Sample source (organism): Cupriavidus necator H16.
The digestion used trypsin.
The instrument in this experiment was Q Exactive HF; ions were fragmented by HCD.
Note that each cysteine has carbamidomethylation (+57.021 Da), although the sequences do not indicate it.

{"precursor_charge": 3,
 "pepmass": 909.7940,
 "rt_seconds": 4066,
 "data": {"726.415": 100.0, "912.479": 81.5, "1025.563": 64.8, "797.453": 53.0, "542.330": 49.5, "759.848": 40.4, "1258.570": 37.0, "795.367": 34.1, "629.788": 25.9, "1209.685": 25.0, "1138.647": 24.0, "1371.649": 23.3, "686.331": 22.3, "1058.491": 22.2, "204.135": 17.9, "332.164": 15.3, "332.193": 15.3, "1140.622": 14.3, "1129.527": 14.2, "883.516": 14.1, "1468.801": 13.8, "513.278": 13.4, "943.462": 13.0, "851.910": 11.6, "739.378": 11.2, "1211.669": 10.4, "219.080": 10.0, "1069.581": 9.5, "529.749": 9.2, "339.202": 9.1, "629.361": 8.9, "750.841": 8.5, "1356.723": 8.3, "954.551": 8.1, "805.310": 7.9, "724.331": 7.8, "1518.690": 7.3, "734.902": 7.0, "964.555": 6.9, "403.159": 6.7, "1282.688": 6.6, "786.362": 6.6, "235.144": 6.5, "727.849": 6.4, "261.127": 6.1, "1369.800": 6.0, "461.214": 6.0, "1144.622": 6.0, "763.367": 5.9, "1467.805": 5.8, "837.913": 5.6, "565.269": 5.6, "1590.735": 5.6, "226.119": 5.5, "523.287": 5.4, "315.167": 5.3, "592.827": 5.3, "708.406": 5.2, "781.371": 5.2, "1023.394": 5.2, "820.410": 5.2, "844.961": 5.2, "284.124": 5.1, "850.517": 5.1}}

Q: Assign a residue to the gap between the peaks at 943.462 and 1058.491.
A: The spacing of 115.029 matches aspartate (D), whose residue mass is 115.027.

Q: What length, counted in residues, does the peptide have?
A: It contains 26 residues.

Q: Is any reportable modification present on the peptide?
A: Yes, as follows: oxidation on M14.

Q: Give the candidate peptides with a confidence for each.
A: ADGRLPEGFDAELM(ox)ALLDAPSPLQGK 99%

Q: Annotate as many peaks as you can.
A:
- y2, 204.135
- int M(ox)A, 219.080
- int LM(ox), 261.127
- int PEG, 284.124
- y3-NH3, 315.167
- int LM(ox)A, 332.164
- y3, 332.193
- int PLQ, 339.202
- b5, 513.278
- int PSPLQ, 523.287
- b10²⁺, 529.749
- y5, 542.330
- b11²⁺, 565.269
- y6, 629.361
- b12²⁺, 629.788
- b13²⁺, 686.331
- y7-H2O, 708.406
- y7, 726.415
- b7, 739.378
- b14-H2O²⁺, 750.841
- b14²⁺, 759.848
- b15-H2O²⁺, 786.362
- b15²⁺, 795.367
- y8, 797.453
- b16²⁺, 851.910
- y9, 912.479
- b9, 943.462
- y10, 1025.563
- b10, 1058.491
- b11, 1129.527
- y11, 1138.647
- y12, 1209.685
- b12, 1258.570
- y13, 1356.723
- b13, 1371.649
- b14, 1518.690

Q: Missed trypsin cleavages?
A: 1 missed: after R4.